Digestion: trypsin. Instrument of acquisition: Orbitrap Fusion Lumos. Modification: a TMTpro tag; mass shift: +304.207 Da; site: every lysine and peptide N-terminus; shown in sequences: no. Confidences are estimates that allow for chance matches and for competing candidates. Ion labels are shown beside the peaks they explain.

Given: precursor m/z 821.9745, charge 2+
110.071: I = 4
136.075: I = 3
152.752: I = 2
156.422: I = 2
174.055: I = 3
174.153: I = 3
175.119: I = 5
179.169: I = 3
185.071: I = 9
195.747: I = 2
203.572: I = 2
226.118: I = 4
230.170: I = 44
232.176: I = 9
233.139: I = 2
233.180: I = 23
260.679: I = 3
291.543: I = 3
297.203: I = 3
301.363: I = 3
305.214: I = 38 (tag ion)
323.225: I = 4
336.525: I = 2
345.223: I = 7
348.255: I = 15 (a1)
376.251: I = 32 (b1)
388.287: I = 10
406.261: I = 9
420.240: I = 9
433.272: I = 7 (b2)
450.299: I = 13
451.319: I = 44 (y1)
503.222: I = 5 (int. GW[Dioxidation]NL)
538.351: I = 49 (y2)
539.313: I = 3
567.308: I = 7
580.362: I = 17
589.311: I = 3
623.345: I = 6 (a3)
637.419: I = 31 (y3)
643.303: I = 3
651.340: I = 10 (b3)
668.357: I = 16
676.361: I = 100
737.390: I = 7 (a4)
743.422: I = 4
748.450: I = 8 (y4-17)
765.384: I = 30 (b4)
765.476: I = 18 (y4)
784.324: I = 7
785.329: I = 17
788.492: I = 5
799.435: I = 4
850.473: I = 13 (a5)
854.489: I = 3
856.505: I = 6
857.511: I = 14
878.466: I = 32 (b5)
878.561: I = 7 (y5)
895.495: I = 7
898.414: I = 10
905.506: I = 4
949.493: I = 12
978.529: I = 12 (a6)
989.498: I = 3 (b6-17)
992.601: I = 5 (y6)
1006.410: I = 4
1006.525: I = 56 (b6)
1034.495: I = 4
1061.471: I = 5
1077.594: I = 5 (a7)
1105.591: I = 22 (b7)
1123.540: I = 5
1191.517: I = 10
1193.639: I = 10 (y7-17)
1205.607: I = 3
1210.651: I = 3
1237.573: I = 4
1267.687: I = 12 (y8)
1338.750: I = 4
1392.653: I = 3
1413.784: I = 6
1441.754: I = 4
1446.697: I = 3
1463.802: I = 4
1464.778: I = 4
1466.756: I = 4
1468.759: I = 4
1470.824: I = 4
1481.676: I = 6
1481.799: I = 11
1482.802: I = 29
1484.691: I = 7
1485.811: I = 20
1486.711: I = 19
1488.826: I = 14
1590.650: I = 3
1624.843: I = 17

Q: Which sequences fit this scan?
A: AGW[Dioxidation]NLQVSK
Reliability: 0.90

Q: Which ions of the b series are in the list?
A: b1, b2, b3, b4, b5, b6 and b7.

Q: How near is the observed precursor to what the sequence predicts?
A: The theoretical m/z is 821.9741, which gives an error of +0.5 ppm.

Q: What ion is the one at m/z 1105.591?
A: What appears at m/z 1105.591 is b7, namely the first 7 residues (AGWNLQV), charge 1+.

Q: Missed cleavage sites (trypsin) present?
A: There are none.